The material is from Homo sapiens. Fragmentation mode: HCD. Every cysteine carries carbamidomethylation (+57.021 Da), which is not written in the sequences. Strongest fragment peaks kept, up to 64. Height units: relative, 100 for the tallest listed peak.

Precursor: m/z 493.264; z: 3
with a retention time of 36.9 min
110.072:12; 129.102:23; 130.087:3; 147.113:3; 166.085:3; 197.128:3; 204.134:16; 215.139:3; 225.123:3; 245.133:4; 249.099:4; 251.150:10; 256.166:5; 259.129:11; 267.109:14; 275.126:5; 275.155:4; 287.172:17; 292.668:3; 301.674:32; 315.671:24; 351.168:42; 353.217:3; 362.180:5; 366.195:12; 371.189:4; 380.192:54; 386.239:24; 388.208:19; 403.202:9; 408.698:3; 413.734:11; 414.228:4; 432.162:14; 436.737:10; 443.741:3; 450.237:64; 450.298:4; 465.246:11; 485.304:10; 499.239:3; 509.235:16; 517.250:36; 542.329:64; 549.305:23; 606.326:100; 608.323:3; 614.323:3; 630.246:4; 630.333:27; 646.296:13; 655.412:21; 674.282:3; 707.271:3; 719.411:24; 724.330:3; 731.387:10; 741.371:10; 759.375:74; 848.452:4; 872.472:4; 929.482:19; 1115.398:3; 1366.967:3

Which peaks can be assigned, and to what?
Imm-H (110.072), y1-H2O (129.102), y1-NH3 (130.087), y1 (147.113), y2 (204.134), internal HE-H2O (249.099), b2 (251.150), internal GVV (256.166), b4(2+) (259.129), internal HE (267.109), internal HH (275.126), y5(2+) (275.155), y3-CH4SO (287.172), b5(2+) (315.671), y3 (351.168), b6-H2O(2+) (371.189), b6(2+) (380.192), y4-CH4SO (386.239), b3 (388.208), internal GVVM[Oxidation] (403.202), b7(2+) (436.737), y4 (450.237), b8(2+) (465.246), y5-CH4SO (485.304), b4-H2O (499.239), internal HELE (509.235), b4 (517.250), y6-CH4SO (542.329), y5 (549.305), y6 (606.326), y11(2+) (614.323), b5 (630.333), y7-CH4SO (655.412), y7 (719.411), a6 (731.387), b6-H2O (741.371), b6 (759.375), y8 (848.452), b8 (929.482)

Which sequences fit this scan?
LHHELELGVVM[Oxidation]GK
Assignment confidence: secure, 99%

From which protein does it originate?
Oxaloacetate tautomerase FAHD1, mitochondrial (FAHD1, Q6P587), residues 65 to 77.

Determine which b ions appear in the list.
b2, b3, b4, b5, b6, b7 and b8.

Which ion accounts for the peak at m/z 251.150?
At m/z 251.150: b2, corresponding to the first 2 residues (LH), charge 1+.

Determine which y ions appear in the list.
y1, y2, y3, y4, y5, y6, y7, y8 and y11.